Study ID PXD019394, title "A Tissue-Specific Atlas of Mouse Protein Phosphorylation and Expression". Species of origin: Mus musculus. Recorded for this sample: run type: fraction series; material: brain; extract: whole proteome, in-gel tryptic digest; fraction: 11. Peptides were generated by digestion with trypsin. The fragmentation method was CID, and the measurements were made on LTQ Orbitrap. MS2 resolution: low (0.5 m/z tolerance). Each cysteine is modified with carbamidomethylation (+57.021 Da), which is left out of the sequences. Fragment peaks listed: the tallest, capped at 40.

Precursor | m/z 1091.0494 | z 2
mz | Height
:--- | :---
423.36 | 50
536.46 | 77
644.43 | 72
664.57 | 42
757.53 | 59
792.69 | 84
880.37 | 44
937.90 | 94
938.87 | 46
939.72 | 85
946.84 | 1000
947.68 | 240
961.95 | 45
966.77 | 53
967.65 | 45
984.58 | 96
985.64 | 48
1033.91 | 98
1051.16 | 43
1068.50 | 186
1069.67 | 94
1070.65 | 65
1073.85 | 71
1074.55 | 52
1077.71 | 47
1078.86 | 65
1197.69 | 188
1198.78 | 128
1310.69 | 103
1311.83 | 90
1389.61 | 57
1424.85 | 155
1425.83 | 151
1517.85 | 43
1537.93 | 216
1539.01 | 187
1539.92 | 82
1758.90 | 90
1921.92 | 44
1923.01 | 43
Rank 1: unknown